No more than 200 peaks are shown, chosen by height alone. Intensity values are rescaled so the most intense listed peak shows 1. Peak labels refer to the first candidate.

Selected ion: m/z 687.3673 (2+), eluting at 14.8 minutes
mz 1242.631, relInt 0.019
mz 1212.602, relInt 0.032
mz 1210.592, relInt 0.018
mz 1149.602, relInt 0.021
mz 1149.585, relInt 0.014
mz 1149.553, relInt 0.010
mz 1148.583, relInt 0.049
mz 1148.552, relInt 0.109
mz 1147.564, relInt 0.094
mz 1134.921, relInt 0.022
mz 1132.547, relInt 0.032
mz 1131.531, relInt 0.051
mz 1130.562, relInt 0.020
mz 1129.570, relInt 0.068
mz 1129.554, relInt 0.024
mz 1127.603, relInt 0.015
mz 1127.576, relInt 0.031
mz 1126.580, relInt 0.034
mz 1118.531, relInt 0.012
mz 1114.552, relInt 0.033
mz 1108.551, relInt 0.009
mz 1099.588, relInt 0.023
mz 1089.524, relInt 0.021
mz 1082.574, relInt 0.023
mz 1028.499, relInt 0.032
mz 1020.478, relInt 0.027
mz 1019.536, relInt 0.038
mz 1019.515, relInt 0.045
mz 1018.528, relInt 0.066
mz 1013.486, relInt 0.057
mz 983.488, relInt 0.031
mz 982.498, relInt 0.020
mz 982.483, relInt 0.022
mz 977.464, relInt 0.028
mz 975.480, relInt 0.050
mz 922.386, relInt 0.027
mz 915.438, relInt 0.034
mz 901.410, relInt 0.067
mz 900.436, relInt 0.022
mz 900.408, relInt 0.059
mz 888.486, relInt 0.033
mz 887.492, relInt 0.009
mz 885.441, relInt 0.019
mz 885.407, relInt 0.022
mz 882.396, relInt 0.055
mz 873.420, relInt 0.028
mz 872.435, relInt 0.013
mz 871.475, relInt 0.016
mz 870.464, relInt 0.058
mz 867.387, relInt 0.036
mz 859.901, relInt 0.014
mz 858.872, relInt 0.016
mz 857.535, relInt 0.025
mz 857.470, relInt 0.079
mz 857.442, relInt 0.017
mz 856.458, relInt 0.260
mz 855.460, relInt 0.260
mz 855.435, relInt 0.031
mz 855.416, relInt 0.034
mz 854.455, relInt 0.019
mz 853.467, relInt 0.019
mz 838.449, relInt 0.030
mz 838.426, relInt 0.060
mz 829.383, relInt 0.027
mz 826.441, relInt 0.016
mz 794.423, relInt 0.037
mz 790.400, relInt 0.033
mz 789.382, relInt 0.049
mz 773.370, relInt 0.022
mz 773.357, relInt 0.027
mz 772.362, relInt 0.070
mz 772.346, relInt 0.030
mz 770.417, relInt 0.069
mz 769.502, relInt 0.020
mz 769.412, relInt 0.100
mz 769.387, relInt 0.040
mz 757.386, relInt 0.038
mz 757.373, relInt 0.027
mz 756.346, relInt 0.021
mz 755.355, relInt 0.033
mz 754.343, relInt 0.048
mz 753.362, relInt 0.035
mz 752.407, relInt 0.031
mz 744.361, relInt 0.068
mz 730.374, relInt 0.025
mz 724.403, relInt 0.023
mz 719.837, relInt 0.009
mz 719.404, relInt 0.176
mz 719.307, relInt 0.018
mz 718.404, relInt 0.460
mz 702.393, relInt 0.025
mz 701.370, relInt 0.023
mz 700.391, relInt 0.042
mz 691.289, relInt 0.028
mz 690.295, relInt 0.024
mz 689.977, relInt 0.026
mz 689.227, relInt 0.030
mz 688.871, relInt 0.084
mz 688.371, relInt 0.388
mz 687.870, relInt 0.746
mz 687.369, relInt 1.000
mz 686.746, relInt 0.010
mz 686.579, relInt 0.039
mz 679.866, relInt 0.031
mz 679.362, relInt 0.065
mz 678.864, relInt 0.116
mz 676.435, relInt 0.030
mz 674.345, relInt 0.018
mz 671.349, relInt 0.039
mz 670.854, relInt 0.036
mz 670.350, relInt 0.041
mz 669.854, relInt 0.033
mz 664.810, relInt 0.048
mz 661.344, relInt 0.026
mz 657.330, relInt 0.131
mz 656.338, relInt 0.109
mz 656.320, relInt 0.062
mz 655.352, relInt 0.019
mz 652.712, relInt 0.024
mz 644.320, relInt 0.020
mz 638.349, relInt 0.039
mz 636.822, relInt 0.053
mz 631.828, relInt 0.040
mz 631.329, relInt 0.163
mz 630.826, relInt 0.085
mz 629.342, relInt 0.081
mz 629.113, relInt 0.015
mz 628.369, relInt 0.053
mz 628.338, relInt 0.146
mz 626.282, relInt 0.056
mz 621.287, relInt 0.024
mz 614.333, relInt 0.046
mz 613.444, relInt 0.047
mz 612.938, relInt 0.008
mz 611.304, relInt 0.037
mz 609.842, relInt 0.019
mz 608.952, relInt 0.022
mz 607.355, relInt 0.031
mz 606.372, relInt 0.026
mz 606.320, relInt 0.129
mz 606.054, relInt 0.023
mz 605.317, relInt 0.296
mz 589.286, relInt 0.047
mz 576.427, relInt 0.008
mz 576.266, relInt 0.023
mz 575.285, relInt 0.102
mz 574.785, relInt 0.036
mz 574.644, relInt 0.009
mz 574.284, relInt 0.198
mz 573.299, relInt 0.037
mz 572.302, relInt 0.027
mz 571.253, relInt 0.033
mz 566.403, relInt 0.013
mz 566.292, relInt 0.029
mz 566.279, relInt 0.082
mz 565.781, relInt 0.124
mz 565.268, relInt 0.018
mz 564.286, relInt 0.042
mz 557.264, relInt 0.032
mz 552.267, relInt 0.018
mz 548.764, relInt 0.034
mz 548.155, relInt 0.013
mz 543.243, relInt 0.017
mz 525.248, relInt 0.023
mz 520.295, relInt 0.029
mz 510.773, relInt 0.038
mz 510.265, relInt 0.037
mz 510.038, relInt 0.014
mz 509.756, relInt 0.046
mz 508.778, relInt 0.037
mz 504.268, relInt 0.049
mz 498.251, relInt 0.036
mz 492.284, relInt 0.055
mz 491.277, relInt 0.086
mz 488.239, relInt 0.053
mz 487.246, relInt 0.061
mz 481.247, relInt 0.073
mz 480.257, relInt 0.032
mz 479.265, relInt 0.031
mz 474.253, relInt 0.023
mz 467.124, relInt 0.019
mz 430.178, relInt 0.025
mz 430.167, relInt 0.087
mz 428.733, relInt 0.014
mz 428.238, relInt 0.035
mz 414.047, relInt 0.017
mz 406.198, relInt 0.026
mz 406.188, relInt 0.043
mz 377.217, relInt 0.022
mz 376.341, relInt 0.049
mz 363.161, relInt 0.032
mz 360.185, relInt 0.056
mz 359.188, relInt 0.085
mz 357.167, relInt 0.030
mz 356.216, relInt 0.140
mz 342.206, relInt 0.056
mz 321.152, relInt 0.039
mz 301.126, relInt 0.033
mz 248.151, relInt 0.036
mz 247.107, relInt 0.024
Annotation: 504.268 [y4], 605.317 [y5], 718.404 [y6], 855.460 [y7], 428.238 [y7^2], 1018.528 [y8], 509.756 [y8^2], 1147.564 [y9], 574.284 [y9^2], 630.826 [y10^2], 356.216 [b3], 656.338 [b5], 769.412 [b6], 870.464 [b7], 1126.580 [b9], 359.188 [y3-NH3], 487.246 [y4-NH3], 700.391 [y6-H2O], 701.370 [y6-NH3], 838.449 [y7-NH3], 1129.570 [y9-H2O], 565.781 [y9-NH3^2], 1242.631 [y10-H2O], 1108.551 [b9-H2O], 1210.592 [b10-NH3], 628.338 [a5], 678.864 [prec-NH3^2], 687.369 [prec^2], 430.167 [int Q(deam)YH], 566.279 [y9-NH3^2 isotope], 574.785 [y9^2 isotope], 606.320 [y5 isotope], 629.342 [a5 isotope], 679.362 [prec-NH3^2 isotope], 679.866 [prec-NH3^2 2nd isotope], 687.870 [prec^2 isotope], 688.371 [prec^2 2nd isotope], 688.871 [prec^2 3rd isotope], 719.404 [y6 isotope], 770.417 [b6 isotope], 856.458 [y7 isotope], 871.475 [b7 isotope], 1019.536 [y8 isotope], 1127.576 [b9 isotope]
Top candidate: LIQ(deam)YHLTQQTK
Chance of being right: 99%
PTMs: deamidation on Q3
Molecular formula: C62H100N16O19
Precursor error: -10.9 ppm
Cleavages seen: 8 of 10
Neutral mass: 1372.720 Da
Stretches of unproven order: T10-K11

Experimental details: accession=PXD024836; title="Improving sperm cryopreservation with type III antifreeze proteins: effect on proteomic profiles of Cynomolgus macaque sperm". Enzymatic digestion was performed using trypsin. Mass spectrometer: timsTOF Pro.